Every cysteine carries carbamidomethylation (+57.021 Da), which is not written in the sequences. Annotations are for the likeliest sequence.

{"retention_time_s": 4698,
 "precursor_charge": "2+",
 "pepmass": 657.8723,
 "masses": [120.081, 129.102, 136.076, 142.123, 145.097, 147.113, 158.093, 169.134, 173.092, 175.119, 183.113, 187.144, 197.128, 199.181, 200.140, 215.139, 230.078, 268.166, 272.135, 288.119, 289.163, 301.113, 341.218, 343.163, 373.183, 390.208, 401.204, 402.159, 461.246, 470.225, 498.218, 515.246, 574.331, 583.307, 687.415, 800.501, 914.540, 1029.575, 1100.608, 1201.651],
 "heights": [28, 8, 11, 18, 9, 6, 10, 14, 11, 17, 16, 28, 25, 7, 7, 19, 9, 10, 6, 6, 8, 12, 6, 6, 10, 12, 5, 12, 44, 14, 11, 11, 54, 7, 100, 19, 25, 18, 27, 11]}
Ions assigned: y1 = 175.119; y3 = 289.163; y4 = 390.208; y5 = 461.246; y6 = 574.331; y7 = 687.415; y8 = 800.501; y9 = 914.540; y10 = 1029.575; y11 = 1100.608; y12 = 1201.651; b2 = 215.139; b4 = 401.204; b5 = 515.246; y1-NH3 = 158.093; y3-NH3 = 272.135; y4-NH3 = 373.183; b2-H2O = 197.128; b3-H2O = 268.166; b5-NH3 = 498.218; a2 = 187.144; internal TA-CO = 145.097; internal TA = 173.092; internal DN = 230.078; internal TAD = 288.119; internal ADN = 301.113; internal NIL = 341.218; internal DNI = 343.163; internal TADN = 402.159
Putative IDs: {"ITADNILIATGGR": 0.99}
PTMs: none
Calculated monoisotopic mass: 1313.7303 Da
Precursor mass error: -0.2 ppm
Intensity explained: 80%
Cleavages seen: 11 of 12

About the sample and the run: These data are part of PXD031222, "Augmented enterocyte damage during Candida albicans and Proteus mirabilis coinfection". The study covers Candida albicans and Proteus mirabilis HI4320. Experimental condition: strain: HI4320; medium: KBM cell culture medium; treatment: none (unconditioned medium); time: 5 h. The peptides come from proteins digested with trypsin. MS used: Q Exactive HF.